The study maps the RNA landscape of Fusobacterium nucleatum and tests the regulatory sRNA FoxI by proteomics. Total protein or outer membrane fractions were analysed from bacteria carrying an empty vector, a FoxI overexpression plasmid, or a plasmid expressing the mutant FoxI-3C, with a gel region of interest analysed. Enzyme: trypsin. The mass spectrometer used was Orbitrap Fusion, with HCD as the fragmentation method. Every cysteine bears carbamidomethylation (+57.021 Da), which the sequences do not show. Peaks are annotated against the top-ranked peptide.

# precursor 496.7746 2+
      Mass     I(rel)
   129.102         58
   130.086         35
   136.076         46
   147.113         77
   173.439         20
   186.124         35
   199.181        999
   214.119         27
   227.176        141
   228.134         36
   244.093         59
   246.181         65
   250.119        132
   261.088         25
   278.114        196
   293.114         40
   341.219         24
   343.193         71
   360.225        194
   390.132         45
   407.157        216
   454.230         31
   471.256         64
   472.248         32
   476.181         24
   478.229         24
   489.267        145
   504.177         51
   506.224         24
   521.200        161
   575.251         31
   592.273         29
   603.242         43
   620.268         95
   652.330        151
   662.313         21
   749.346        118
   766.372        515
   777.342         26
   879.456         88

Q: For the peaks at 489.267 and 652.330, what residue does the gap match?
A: Gap of 163.063 observed, consistent with residue mass 163.063 for tyrosine (Y).

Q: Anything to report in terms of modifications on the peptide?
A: None.

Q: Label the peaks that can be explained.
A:
147.113	y1
246.181	y2
360.225	y3
489.267	y4
652.330	y5
766.372	y6
879.456	y7
227.176	b2
341.219	b3
129.102	y1-H2O
130.086	y1-NH3
471.256	y4-H2O
749.346	y6-NH3
199.181	a2
186.124	internal NV-CO
214.119	internal NV
228.134	internal IN
244.093	internal EN
250.119	internal NY-CO
278.114	internal NY
293.114	internal YE
407.157	internal NYE
506.224	internal YENV
521.200	internal NYEN
136.076	Imm-Y

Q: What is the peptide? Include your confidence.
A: LINYENVK
Assignment confidence: highly likely, 90%
Runners-up: IINYENVK (less likely, 10%)
The I/L forms fit the peaks equally well.

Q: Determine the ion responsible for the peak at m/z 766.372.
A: mz=766.372; ion=y6; description=the last 6 residues (NYENVK), charge 1+

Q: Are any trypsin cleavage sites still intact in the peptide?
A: It has none.

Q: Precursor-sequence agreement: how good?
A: A theoretical m/z of 496.7742 puts the error at +0.8 ppm.

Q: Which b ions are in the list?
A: b2 and b3.